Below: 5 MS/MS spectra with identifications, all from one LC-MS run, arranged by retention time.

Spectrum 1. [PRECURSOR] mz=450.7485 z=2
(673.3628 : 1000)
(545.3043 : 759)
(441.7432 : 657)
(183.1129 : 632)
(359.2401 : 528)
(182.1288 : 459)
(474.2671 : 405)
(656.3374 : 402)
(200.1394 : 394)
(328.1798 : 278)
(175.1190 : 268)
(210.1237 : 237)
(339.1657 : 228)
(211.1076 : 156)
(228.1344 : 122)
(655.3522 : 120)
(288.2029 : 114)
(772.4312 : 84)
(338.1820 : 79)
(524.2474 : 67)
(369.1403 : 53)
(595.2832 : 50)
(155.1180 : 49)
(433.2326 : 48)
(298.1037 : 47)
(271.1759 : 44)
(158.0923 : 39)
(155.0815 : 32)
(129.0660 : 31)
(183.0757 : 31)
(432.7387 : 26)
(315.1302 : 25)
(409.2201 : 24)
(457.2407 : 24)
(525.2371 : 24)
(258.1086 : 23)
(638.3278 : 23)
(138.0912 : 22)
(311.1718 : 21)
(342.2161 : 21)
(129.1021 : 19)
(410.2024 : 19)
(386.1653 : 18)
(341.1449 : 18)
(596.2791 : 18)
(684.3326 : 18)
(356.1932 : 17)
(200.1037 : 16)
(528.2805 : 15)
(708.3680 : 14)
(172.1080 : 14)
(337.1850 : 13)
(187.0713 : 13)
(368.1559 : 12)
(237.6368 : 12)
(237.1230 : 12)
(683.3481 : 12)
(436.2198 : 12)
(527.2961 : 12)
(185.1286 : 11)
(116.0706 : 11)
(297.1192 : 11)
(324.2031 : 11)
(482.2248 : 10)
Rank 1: QVQADALR 99%
Molecular formula: C37H65N13O13
Order not fixed by the main ion series: none
Fragment annotation: 158.0923 = y_1-17, 172.1080 = int(QA-28), 175.1190 = y_1, 185.1286 = int(AL), 187.0713 = int(AD), 200.1037 = int(QA), 200.1394 = a_2, 210.1237 = b_2-18, 211.1076 = b_2-17, 228.1344 = b_2, 237.6368 = y_4^2+, 258.1086 = int(ADA), 271.1759 = y_2-17, 288.2029 = y_2, 315.1302 = int(QAD), 328.1798 = y_6-18^2+, 337.1850 = y_6^2+, 338.1820 = b_3-18, 339.1657 = b_3-17, 342.2161 = y_3-17, 356.1932 = b_3, 359.2401 = y_3, 386.1653 = int(QADA), 409.2201 = b_4-18, 410.2024 = b_4-17, 441.7432 = prec-18^2+, 457.2407 = y_4-17, 474.2671 = y_4, 524.2474 = b_5-18, 527.2961 = y_5-18, 528.2805 = y_5-17, 545.3043 = y_5, 595.2832 = b_6-18, 655.3522 = y_6-18, 656.3374 = y_6-17, 673.3628 = y_6, 708.3680 = b_7-18, 772.4312 = y_7

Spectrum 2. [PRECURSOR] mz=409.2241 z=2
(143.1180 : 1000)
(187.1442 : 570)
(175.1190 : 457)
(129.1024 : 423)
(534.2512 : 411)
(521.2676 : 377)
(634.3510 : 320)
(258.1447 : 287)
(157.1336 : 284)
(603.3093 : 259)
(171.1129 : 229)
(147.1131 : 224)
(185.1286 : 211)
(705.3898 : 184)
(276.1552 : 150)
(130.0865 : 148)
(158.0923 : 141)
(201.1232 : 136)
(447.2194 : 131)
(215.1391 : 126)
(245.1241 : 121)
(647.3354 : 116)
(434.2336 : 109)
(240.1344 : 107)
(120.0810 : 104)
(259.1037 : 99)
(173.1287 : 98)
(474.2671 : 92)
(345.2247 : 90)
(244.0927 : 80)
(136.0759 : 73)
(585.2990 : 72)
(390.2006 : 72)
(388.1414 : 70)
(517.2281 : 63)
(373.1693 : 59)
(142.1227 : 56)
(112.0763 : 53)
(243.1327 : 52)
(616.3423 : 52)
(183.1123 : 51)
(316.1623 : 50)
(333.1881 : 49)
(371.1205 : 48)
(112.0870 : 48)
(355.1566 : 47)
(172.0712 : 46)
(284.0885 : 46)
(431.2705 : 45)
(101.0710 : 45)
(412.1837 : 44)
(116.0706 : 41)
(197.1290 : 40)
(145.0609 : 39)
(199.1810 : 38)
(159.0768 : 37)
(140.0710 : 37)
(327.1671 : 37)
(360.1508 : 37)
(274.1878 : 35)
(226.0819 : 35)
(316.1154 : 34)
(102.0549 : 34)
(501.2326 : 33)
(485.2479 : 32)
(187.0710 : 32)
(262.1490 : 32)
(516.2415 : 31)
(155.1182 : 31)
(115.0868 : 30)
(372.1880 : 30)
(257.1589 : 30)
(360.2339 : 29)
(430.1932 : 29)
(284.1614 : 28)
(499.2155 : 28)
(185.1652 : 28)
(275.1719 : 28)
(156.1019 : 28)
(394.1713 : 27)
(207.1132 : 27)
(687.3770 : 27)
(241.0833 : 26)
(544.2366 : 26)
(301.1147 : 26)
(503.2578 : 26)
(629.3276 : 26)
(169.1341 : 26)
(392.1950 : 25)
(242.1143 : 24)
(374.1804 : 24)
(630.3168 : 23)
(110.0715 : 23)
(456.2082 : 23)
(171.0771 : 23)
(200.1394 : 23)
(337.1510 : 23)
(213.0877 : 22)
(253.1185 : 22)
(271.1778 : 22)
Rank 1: GLLSGNEK 99%
Molecular formula: C34H60N10O13
Order not fixed by the main ion series: G1-L2
Fragment annotation: 102.0549 = Imm-E, 129.1024 = y_1-18, 130.0865 = y_1-17, 143.1180 = a_2, 147.1131 = y_1, 171.1129 = b_2, 258.1447 = y_2-18, 259.1037 = int(SGN), 276.1552 = y_2, 301.1147 = int(GNE), 372.1880 = y_3-18, 373.1693 = y_3-17, 390.2006 = y_3, 430.1932 = y_4-17, 447.2194 = y_4, 516.2415 = y_5-18, 517.2281 = y_5-17, 534.2512 = y_5, 629.3276 = y_6-18, 647.3354 = y_6

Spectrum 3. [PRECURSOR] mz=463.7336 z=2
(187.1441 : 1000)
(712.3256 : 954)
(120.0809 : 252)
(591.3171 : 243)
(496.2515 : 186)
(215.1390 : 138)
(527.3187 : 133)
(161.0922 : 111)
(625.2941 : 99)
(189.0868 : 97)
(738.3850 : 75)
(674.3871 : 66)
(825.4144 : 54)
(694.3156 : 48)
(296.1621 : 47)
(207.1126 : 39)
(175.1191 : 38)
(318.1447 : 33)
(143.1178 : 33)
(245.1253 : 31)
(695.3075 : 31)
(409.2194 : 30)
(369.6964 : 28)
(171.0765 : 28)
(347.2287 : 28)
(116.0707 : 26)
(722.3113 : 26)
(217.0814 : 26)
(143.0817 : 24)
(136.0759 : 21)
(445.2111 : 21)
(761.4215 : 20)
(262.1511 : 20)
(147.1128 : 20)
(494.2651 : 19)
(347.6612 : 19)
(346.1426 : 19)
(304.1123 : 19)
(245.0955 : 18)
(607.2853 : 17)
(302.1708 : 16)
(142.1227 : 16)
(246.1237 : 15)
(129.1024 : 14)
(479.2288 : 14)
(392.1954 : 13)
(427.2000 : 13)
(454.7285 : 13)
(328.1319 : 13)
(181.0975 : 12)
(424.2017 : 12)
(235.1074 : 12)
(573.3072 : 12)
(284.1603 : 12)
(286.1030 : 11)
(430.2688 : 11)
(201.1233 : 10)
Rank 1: TLSESFSR 99%
Molecular formula: C39H63N11O15
Order not fixed by the main ion series: none
Fragment annotation: 120.0809 = Imm-F, 175.1191 = y_1, 187.1441 = a_2, 189.0868 = int(SE-28), 201.1233 = int(LS), 207.1126 = int(SF-28), 215.1390 = b_2, 217.0814 = int(SE), 235.1074 = int(SF), 245.1253 = y_2-17, 262.1511 = y_2, 284.1603 = b_3-18, 286.1030 = int(SES-18), 302.1708 = b_3, 304.1123 = int(SES), 347.6612 = y_6-18^2+, 392.1954 = y_3-17, 409.2194 = y_3, 454.7285 = prec-18^2+, 479.2288 = y_4-17, 496.2515 = y_4, 607.2853 = y_5-18, 625.2941 = y_5, 694.3156 = y_6-18, 712.3256 = y_6, 825.4144 = y_7

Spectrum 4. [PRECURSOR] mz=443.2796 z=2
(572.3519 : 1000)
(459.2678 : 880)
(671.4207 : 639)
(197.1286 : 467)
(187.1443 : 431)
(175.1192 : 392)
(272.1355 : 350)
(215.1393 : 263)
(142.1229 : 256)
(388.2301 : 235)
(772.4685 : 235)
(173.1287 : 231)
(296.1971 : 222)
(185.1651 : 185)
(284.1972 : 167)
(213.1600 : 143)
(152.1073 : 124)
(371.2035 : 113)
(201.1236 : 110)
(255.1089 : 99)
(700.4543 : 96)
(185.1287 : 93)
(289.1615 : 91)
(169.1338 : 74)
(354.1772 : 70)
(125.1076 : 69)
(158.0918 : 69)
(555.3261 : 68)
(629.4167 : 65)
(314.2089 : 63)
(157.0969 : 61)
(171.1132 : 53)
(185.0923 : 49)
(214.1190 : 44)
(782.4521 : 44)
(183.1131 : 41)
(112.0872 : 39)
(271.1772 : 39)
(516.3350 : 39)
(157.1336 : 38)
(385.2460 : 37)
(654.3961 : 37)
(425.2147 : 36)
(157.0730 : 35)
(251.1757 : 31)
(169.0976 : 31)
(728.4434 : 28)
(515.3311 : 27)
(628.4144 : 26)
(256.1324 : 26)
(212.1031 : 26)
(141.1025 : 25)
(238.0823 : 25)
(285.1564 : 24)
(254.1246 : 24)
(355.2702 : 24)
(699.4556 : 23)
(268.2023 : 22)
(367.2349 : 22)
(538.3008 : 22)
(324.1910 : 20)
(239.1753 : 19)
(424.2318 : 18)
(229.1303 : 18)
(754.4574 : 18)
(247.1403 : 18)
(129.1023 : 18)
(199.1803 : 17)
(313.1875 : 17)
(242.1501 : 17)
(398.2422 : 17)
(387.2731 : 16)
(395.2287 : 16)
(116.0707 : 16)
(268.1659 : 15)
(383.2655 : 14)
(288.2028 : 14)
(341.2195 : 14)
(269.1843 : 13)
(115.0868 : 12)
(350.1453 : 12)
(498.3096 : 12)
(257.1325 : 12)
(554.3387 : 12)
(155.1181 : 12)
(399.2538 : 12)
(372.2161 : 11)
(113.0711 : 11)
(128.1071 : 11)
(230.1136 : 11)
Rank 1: LTVLAVNR 99%
Molecular formula: C39H72N12O11
Order not fixed by the main ion series: none
Fragment annotation: 112.0872 = Imm-R-17, 157.1336 = int(LA-28), 158.0918 = y_1-17, 171.1132 = int(AV), 173.1287 = int(TV-28), 175.1192 = y_1, 183.1131 = int(TV-18), 185.1287 = int(LA), 185.1651 = int(VL-28), 187.1443 = a_2, 197.1286 = b_2-18, 201.1236 = int(TV), 213.1600 = int(VL), 214.1190 = int(VN), 215.1393 = b_2, 272.1355 = y_2-17, 284.1972 = int(VLA), 285.1564 = int(AVN), 289.1615 = y_2, 296.1971 = b_3-18, 314.2089 = b_3, 371.2035 = y_3-17, 383.2655 = int(VLAV), 385.2460 = int(TVLA), 388.2301 = y_3, 398.2422 = int(LAVN), 459.2678 = y_4, 555.3261 = y_5-17, 572.3519 = y_5, 654.3961 = y_6-17, 671.4207 = y_6, 754.4574 = y_7-18, 772.4685 = y_7
Further peaks fit a co-eluting peptide: SPALQVLR, 2+, precursor 442.27. Ions: 185.0923 = b_2, 288.2028 = y_2, 387.2731 = y_3, 515.3311 = y_4, 628.4144 = y_5, 699.4556 = y_6

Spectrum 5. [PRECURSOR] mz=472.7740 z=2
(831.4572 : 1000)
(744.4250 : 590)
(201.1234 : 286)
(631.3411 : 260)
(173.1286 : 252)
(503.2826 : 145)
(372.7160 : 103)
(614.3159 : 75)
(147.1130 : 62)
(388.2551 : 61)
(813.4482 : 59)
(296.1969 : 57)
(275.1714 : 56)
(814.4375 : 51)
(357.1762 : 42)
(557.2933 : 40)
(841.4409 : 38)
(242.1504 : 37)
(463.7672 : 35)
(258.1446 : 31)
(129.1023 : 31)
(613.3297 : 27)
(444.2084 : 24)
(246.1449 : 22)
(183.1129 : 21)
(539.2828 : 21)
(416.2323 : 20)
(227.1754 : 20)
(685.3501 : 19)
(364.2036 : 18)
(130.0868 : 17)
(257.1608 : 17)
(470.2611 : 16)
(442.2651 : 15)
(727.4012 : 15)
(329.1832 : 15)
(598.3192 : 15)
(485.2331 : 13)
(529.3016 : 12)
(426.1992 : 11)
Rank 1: ISLQDLQK 99%
Molecular formula: C41H73N11O14
Order not fixed by the main ion series: none
Fragment annotation: 129.1023 = y_1-18, 130.0868 = y_1-17, 147.1130 = y_1, 173.1286 = a_2, 183.1129 = b_2-18, 201.1234 = b_2, 242.1504 = int(LQ), 257.1608 = y_2-18, 258.1446 = y_2-17, 275.1714 = y_2, 296.1969 = b_3-18, 329.1832 = int(SLQ), 357.1762 = int(LQD), 364.2036 = y_6-17^2+, 372.7160 = y_6^2+, 388.2551 = y_3, 416.2323 = y_7^2+, 442.2651 = b_4, 444.2084 = int(SLQD), 463.7672 = prec-18^2+, 470.2611 = int(LQDL), 485.2331 = int(QDLQ), 503.2826 = y_4, 529.3016 = a_5, 539.2828 = b_5-18, 557.2933 = b_5, 613.3297 = y_5-18, 614.3159 = y_5-17, 631.3411 = y_5, 727.4012 = y_6-17, 744.4250 = y_6, 813.4482 = y_7-18, 814.4375 = y_7-17, 831.4572 = y_7

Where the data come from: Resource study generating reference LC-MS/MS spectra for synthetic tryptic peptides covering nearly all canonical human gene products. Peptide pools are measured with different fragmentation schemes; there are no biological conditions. The sample: run type: standard. Tandem mass spectra were obtained by HCD. The peptides are synthetic standards.